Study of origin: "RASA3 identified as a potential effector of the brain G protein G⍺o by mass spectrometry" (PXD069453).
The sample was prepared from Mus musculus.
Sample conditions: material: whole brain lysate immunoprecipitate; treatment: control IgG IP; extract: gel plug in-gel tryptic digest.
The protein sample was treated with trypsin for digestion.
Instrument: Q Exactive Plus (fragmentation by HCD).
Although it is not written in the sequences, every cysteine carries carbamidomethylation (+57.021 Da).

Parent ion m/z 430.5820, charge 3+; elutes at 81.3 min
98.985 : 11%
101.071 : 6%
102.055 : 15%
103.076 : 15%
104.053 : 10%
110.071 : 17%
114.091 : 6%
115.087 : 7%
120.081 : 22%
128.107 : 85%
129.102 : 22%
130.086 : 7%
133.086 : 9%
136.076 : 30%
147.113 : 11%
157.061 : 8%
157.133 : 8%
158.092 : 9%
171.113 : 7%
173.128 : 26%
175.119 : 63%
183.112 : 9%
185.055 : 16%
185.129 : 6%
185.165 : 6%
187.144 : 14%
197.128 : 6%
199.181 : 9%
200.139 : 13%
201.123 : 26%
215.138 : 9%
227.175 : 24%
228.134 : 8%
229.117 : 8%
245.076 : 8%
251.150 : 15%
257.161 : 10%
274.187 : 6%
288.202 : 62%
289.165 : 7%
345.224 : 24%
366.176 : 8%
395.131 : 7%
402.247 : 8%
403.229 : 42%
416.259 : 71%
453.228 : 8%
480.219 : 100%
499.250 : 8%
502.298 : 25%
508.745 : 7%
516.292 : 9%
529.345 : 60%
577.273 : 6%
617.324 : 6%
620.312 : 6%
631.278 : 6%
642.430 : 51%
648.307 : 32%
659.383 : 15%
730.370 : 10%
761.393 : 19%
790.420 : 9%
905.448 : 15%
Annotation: 110.071 immonium H; 157.133 internal AL-CO; 158.092 y1-NH3; 171.113 internal AV; 175.119 y1; 185.129 internal AL; 199.181 internal LL-CO; 227.175 internal LL; 251.150 b2; 257.161 y2-NH3; 274.187 y2; 345.224 y3; 366.176 b3; 416.259 y4; 480.219 b4; 529.345 y5; 577.273 b5; 620.312 a6; 631.278 b6-NH3; 642.430 y6; 648.307 b6; 761.393 b7
Best hit: LHDNPALLAAVR
Reliability: 99%
Modifications: none
Formula: C57H96N18O16
Theoretical neutral mass: 1288.7252 Da
Protein match: Cryptochrome-2 (Cry2, Q9R194)
Protein's organism: Mus musculus
Observed mass: 1288.724 Da
Order taken from the database: L1-H2